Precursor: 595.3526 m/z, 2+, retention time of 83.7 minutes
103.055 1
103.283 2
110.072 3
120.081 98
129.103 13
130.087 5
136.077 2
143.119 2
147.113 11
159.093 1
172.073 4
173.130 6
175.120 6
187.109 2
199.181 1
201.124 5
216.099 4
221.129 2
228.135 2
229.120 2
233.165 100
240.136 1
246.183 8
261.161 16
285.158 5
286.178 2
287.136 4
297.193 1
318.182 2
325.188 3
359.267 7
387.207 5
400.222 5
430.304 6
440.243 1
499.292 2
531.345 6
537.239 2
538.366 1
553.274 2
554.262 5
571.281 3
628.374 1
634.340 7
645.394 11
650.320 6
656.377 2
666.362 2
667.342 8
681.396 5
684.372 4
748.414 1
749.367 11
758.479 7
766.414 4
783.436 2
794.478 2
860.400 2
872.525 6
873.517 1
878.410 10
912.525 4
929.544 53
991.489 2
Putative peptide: FIGNLNTALVK
Chance of being right: 0.50
Could also be: FIGNLNTAIVK (0.50)
Leucine and isoleucine cannot be told apart here.
Measured neutral mass: 1188.691 Da
Fragment assignments (top candidate):
mz,ion
147.113,y1
246.183,y2
359.267,y3
430.304,y4
645.394,y6
758.479,y7
872.525,y8
929.544,y9
261.161,b2
318.182,b3
129.103,y1-18
130.087,y1-17
628.374,y6-17
912.525,y9-17
233.165,a2
172.073,int GN
216.099,int NT
228.135,int NL
285.158,int IGN
286.178,int TAL
287.136,int NTA
400.222,int LNTA
120.081,imm. F

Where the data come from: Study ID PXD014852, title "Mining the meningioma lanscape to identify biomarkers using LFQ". Sample: Homo sapiens. Recorded for this sample: material: brain tumor tissue; clinical group: meningioma. Proteolysis was carried out with trypsin. Instrument: Q Exactive, HCD.